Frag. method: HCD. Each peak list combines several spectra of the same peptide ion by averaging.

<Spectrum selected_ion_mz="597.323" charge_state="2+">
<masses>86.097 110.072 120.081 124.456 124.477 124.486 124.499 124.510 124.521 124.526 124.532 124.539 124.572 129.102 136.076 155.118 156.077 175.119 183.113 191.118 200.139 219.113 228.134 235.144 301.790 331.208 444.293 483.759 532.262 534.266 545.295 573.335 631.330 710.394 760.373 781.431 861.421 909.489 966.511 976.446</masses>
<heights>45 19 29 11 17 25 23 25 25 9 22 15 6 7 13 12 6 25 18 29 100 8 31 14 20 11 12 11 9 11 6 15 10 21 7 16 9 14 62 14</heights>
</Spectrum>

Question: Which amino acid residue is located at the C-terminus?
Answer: Arginine, symbol R.

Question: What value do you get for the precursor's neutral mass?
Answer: It comes to 1192.631 Da, via (m/z − 1.00728) × 2.

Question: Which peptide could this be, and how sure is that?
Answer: NLGGAAHEIGVR
Probability correct: 99%
Competing matches: none close

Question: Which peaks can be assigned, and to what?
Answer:
- 86.097: Imm-L/I
- 110.072: Imm-H
- 175.119: y1
- 200.139: a2
- 228.134: b2
- 331.208: y3
- 444.293: y4
- 483.759: y10^2
- 573.335: y5
- 710.394: y6
- 781.431: y7
- 909.489: y9
- 966.511: y10

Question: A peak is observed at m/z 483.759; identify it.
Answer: That's y10^2 at m/z 483.759, in other words the last 10 residues (GGAAHEIGVR), charge 2+.

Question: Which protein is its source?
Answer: tRNA sulfurtransferase (thiI, P77718), residues 210 to 221.